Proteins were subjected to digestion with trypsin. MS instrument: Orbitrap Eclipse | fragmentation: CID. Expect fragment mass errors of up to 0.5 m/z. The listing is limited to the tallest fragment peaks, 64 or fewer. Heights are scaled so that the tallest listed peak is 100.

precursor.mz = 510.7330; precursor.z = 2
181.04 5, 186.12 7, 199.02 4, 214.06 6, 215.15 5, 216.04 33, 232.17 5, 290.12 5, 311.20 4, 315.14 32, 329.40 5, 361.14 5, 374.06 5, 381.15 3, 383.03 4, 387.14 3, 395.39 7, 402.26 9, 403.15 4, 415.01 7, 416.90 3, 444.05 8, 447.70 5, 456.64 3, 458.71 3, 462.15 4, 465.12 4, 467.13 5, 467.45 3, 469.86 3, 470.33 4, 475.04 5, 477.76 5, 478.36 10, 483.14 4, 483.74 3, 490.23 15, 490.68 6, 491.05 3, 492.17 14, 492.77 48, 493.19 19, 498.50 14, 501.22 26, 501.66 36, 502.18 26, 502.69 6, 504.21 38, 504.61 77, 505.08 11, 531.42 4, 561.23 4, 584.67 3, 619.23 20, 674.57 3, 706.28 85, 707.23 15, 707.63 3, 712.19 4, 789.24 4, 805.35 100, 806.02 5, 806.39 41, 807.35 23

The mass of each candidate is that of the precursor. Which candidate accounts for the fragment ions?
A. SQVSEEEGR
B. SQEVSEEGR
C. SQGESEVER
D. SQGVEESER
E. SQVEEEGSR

SQVSEEEGR, labeled A. Matched b and y ions per candidate: 13 for A, 10 for B, 6 for C, 5 for D and 7 for E.

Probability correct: 0.99
Peaks accounted for:
b2-NH3	199.02
b2	216.04
y2	232.17
b3	315.14
y3	361.14
b4	402.26
y4	490.23
precursor-H2O(2+)	501.66
y5	619.23
y6	706.28
y6 isotope	707.23
b7	789.24
y7	805.35